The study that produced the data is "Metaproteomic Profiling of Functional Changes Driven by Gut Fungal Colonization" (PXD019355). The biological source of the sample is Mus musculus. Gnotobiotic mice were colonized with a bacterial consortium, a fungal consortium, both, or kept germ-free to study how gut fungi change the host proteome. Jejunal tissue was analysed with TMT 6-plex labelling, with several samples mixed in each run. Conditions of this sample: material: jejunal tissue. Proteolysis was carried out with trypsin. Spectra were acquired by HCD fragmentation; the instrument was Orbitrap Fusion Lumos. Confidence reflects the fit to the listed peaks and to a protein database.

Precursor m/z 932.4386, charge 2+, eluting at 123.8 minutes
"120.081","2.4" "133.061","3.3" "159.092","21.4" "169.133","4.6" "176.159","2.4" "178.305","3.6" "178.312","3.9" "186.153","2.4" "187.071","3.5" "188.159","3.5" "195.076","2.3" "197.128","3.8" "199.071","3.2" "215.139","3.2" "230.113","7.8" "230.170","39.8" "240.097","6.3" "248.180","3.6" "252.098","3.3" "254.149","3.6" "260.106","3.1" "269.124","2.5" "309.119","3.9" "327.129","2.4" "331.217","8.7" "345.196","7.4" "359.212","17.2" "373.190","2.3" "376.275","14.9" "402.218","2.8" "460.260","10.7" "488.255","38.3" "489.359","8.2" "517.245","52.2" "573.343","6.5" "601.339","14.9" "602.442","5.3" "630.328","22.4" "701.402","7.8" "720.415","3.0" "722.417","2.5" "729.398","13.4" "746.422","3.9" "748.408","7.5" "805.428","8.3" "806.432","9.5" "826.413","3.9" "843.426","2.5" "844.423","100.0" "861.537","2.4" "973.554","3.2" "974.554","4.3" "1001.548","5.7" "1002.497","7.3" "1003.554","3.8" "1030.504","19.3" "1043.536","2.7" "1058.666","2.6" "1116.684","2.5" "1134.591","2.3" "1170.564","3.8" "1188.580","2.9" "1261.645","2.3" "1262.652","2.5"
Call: (+229.16)-DGDLVDWWTQQSAN 99%
Modifications: a TMT 6/10/11-plex tag on the N-terminus | Chemical formula: C79[13C]4H119N20[15N]O28 | Calculated monoisotopic mass: 1862.8638 Da | Bond coverage: 8 of 13 | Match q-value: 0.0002 | Protein's organism: Mus musculus | Residues the ladder does not order: W8-A13
Fragment matches:
* 133.061 = y1
* 159.092 = imm W
* 187.071 = y2-NH3
* 230.113 = int(TQ)
* 230.170 = intact tag
* 345.196 = b1
* 402.218 = b2
* 517.245 = b3
* 630.328 = b4
* 701.402 = a5
* 729.398 = b5
* 826.413 = b6-H2O
* 844.423 = b6
* 1030.504 = b7